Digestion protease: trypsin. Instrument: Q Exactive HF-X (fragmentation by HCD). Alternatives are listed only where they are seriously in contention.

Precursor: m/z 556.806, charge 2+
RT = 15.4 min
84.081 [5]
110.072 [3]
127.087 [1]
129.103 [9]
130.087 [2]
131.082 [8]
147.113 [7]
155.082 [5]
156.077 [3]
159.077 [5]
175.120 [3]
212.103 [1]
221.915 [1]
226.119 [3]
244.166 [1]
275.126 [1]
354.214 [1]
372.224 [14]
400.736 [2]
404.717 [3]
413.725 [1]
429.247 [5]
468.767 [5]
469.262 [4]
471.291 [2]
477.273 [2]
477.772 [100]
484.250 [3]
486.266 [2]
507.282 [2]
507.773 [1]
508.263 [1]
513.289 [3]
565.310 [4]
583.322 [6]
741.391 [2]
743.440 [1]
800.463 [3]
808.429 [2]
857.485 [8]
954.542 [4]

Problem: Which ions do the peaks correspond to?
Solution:
- y1 +K, 147.113
- y3 +PQ, 372.224
- y4 +V, 471.291
- y7 +GSK, 743.440
- y8 +G, 800.463
- y8++, 400.736
- y9 +G, 857.485
- y9++, 429.247
- y10 +P, 954.542
- y10++, 477.772
- y11++ +A, 513.289
- b2 +SA, 159.077
- b9, 741.391
- y1-H2O, 129.103
- y1-NH3, 130.087
- y3-H2O, 354.214
- y10-H2O++, 468.767
- y10-NH3++, 469.262
- a2, 131.082
- int. PG-CO, 127.087
- int. PG, 155.082
- int. PGG, 212.103
- int. PQ, 226.119
- int. PGGGSK, 484.250
- imm K-NH3, 84.081

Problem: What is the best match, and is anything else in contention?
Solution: SAPGGGSKVPQK 99%

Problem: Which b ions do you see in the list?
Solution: b2 and b9.